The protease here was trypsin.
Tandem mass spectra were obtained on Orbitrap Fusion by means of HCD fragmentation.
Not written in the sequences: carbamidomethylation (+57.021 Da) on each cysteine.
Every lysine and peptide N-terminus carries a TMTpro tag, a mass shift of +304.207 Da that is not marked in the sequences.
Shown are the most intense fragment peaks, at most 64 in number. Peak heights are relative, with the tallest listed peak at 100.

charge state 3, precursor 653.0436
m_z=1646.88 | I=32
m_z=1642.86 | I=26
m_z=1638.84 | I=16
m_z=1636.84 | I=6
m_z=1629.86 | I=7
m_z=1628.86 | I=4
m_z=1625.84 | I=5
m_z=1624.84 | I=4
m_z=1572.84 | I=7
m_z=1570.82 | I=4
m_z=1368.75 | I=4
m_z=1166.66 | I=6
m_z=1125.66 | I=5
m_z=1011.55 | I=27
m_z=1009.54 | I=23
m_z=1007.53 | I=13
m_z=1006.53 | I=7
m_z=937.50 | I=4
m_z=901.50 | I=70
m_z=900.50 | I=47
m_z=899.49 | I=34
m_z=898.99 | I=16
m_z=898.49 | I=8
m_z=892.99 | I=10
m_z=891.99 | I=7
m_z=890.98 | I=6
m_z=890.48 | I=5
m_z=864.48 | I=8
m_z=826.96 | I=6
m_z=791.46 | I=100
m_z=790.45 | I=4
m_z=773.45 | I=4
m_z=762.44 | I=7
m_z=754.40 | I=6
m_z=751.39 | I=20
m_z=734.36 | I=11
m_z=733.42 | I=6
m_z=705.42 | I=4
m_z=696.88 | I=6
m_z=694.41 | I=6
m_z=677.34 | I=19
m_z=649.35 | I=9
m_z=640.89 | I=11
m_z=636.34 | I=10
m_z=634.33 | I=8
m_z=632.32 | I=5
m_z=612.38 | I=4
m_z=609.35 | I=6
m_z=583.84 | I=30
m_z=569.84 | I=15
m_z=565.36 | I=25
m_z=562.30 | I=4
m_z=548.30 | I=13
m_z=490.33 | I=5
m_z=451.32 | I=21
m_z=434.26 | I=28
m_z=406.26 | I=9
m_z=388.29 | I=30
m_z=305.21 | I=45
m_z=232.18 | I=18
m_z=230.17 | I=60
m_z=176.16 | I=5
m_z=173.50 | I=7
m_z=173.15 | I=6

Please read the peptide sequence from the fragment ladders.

The precursor at m/z 653.0436, charge 3+, has a neutral mass of 1956.109 Da.

Reading from the C-terminal end, the y series starts at water plus a proton (19.018):
y1 451.32: +432.30 = K(+304.21)
y2 565.36: +114.04 = N
y3 694.41: +129.05 = E
y4 791.46: +97.05 = P
What remains between the final y ion and the whole peptide (MH+)? 1165.66 = an open gap

b ions, from the N-terminus, starting at a proton (1.007):
b1 434.26: +433.25 = E with the terminal +304.21
b2 548.30: +114.04 = N
b3 677.34: +129.04 = E
b4 734.36: +57.02 = G
b5 1166.66: +432.30 = K(+304.21)

The matching sequence is ENEGKPENK, which has a calculated mass of 1956.110 Da.

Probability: 99%
Fragment assignments:
451.32	y1
565.36	y2
694.41	y3
791.46	y4
612.38	y5++
640.89	y6++
705.42	y7++
762.44	y8++
434.26	b1
548.30	b2
677.34	b3
734.36	b4
1166.66	b5
583.84	b5++
696.88	b7++
773.45	y4-H2O
406.26	a1
649.35	a3
733.42	internal-NEGK
305.21	intact tag